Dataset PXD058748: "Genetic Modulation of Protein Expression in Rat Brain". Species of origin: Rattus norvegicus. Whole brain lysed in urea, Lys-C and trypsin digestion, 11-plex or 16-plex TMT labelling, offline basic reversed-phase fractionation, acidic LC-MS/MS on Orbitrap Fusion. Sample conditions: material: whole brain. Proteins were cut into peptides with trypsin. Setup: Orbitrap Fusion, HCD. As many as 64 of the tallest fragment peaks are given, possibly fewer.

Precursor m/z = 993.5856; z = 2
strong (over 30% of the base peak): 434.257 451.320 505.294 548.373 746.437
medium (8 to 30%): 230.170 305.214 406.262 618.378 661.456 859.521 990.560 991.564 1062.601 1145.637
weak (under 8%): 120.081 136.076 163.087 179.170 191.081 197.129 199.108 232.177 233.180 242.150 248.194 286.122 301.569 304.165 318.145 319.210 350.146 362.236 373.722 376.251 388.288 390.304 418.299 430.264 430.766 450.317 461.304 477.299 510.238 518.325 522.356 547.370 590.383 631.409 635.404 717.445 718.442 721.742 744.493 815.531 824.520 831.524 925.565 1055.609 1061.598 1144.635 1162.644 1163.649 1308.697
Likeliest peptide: [TMTpro]-EALQLMATYLPK[TMTpro]
Chance of being right: 99%
PTMs: a TMTpro tag on the N-terminus and a TMTpro tag on K12
Molecular formula: C79[13C]14H154N16[15N]4O24S
Theoretical neutral mass: 1985.1517 Da
Precursor mass error: +2.5 ppm
Share of listed intensity explained: 74%
Cleavages seen: 11 of 11
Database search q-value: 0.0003
Neutral mass: 1985.157 Da
Stretches of unproven order: none
Fragment matches: Imm-Y = 136.076, int(LQ) = 242.150, tag ion = 305.214, a1 = 406.262, b1 = 434.257, y1 = 451.320, a2 = 477.299, b2 = 505.294, y2 = 548.373, a3 = 590.383, b3 = 618.378, y3 = 661.456, a4 = 718.442, b4 = 746.437, y4 = 824.520, a5 = 831.524, b5 = 859.521, y5 = 925.565, b6 = 990.560, b6 M+1 = 991.564, b7 = 1061.598, b7 M+1 = 1062.601, b8-H2O = 1144.635, b8 = 1162.644